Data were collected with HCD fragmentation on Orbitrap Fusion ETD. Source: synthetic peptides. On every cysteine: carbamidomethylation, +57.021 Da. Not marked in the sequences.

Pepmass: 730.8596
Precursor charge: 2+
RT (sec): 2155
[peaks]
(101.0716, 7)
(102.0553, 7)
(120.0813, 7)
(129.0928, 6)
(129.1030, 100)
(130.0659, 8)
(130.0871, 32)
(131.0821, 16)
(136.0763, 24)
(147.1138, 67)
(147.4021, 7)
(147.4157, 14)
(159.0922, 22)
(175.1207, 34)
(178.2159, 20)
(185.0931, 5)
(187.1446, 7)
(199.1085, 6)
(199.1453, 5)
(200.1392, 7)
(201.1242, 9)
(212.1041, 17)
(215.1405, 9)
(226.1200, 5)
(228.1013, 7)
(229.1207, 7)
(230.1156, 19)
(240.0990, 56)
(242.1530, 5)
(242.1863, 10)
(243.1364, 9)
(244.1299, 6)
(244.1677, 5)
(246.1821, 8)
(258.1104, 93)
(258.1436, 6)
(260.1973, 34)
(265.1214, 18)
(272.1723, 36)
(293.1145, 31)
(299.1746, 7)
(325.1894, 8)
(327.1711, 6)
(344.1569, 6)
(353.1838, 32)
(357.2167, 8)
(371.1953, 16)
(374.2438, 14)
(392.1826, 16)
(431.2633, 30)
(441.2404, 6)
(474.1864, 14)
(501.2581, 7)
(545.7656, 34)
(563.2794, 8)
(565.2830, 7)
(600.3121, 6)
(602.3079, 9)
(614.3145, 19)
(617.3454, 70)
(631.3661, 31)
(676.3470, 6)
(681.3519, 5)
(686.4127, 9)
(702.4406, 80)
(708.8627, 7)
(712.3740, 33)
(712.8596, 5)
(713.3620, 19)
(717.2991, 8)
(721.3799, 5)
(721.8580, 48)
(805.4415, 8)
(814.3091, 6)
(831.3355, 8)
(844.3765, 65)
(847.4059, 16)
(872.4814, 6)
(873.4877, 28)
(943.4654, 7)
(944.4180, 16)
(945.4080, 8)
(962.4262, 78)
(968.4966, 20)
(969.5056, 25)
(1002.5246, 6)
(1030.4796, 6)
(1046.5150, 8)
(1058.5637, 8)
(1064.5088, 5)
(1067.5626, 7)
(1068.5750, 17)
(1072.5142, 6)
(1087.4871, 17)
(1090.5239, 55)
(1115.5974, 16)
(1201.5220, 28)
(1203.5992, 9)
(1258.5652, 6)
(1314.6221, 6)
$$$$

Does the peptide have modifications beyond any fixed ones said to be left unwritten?
Yes, this peptide has acetylation on the N-terminus.

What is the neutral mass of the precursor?
Multiplying (m/z − 1.00728) by 2 gives a neutral mass of 1459.705 Da.

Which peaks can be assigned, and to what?
129.10 -> y1-H2O | 258.11 -> b3 | 962.43 -> y8 | 617.35 -> y5 | 147.11 -> y1 | 844.38 -> b8 | 240.10 -> b3-H2O | 1090.52 -> y9 | 721.86 -> precursor-H2O^2 | 545.77 -> y9^2 | 260.20 -> y2 | 130.09 -> y1-NH3 | 353.18 -> b4-H2O | 431.26 -> y4 | 1201.52 -> b11 | 159.09 -> Imm-W | 230.12 -> a3 | 614.31 -> b6 | 1087.49 -> b10 | 944.42 -> y8-H2O | 847.41 -> y7 | 371.20 -> b4 | 374.24 -> y3 | 474.19 -> int KDDD | 242.19 -> y2-H2O | 215.14 -> int TL | 1203.60 -> y10 | 602.31 -> y10^2 | 357.22 -> y3-NH3 | 945.41 -> y8-NH3 | 187.14 -> int TL-CO | 600.31 -> y5-NH3 | 1072.51 -> y9-H2O | 244.13 -> int KD | 1314.62 -> b12 | 681.35 -> y12^2

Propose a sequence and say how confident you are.
[+42.0106]-GGTLKDDDWGNIK [0.85]

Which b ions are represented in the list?
b3, b4, b6, b8, b10, b11 and b12.

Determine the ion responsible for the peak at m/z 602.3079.
The peak at m/z 602.3079 is the ion y10^2, which here means the last 10 residues (LKDDDWGNIK), charge 2+.

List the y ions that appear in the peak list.
y1, y2, y3, y4, y5, y7, y8, y9, y10 and y12.